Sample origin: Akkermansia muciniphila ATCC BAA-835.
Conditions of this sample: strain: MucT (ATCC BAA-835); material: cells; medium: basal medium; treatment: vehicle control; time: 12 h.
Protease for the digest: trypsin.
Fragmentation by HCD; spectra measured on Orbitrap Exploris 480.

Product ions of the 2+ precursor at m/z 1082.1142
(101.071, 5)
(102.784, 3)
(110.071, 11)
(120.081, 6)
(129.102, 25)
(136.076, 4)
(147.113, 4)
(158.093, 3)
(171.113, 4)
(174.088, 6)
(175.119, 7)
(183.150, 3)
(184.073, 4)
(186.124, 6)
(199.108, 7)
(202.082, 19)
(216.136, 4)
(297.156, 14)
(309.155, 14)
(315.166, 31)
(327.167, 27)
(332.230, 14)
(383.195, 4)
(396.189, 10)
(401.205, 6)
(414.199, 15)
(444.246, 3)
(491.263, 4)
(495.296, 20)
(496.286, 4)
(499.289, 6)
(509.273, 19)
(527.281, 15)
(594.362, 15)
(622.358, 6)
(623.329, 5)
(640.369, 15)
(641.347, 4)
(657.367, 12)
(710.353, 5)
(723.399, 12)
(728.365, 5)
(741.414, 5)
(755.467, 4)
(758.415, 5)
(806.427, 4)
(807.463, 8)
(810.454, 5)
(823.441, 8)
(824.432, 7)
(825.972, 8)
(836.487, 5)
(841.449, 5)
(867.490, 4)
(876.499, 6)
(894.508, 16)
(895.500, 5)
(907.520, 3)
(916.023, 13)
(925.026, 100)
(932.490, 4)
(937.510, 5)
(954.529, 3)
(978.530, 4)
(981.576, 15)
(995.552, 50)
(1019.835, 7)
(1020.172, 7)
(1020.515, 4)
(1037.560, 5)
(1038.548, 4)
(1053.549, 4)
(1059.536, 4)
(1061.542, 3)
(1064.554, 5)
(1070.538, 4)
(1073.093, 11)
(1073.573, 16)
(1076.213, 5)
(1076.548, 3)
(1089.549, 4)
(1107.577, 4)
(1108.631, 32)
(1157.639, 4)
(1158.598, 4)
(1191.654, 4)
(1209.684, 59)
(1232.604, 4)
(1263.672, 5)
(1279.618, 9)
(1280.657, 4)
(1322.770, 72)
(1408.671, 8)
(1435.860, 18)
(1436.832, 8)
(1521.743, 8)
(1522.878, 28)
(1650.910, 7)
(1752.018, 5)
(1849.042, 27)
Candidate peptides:
* NSLPTQSILTITSNVVYGKK 0.90
Modified residues: none | Chemical formula: C96H163N25O31 | Calculated mass: 2162.1947 Da | Backbone bonds with an ion: 16 of 19 | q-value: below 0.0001 | Precursor neutral mass: 2162.214 Da
Fragment assignments: immonium Q (101.071) | y(1)-H2O (129.102) | immonium Y (136.076) | y(1) (147.113) | int PT-CO (171.113) | a(2) (174.088) | b(2)-H2O (184.073) | int GK (186.124) | int PT (199.108) | b(2) (202.082) | b(3)-H2O (297.156) | int PTQ-H2O (309.155) | b(3) (315.166) | int PTQ (327.167) | y(3) (332.230) | int PTQS (414.199) | y(4) (495.296) | int PTQSI (527.281) | y(5) (594.362) | int PTQSIL (640.369) | b(7)-H2O (710.353) | b(7) (728.365) | y(7) (807.463) | b(8)-H2O (823.441) | y(15)++ (825.972) | b(8) (841.449) | y(16)-H2O++ (867.490) | y(16)++ (876.499) | y(8) (894.508) | y(17)-H2O++ (916.023) | y(17)++ (925.026) | b(9)-NH3 (937.510) | b(9) (954.529) | y(9)-NH3 (978.530) | y(18)++ (981.576) | y(9) (995.552) | b(10)-H2O (1037.560) | b(10)-NH3 (1038.548) | p-H2O++ (1073.093) | p-NH3++ (1073.573) | y(10) (1108.631) | y(11)-H2O (1191.654) | y(11) (1209.684) | y(12) (1322.770) | y(13) (1435.860) | y(14) (1522.878) | y(15) (1650.910) | y(16) (1752.018) | y(17) (1849.042)